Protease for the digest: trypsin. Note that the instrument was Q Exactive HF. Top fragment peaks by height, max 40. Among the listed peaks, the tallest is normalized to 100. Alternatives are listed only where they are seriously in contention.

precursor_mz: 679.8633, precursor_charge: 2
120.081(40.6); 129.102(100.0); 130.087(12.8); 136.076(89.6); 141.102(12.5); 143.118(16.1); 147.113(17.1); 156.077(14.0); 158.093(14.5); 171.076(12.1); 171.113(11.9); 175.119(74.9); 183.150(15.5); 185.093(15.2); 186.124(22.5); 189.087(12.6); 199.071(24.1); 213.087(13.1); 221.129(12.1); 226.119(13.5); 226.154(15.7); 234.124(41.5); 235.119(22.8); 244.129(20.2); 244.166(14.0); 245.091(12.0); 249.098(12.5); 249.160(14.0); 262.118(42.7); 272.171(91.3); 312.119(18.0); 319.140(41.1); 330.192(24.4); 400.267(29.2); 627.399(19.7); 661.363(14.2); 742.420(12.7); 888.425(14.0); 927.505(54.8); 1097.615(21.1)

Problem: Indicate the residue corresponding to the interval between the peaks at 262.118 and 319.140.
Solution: The observed gap, 57.022, agrees with the residue mass of glycine (G), 57.021.

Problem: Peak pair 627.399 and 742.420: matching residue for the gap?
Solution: Peak-to-peak difference 115.021; matches aspartate (D), residue mass 115.027.

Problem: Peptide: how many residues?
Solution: Its length is 12 residues.

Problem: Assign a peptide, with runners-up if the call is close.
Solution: NFGIGQDVQPKR (0.99)

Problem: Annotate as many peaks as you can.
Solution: y1 175.119, y8 927.505, b2 262.118, a2 234.124, b3 319.140, imm. F 120.081, y3 400.267, y10 1097.615, y5 627.399, y1-NH3 158.093, y6 742.420, b2-NH3 245.091

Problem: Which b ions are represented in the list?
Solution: b2 and b3.

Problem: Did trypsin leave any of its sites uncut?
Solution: missed=1; after K11.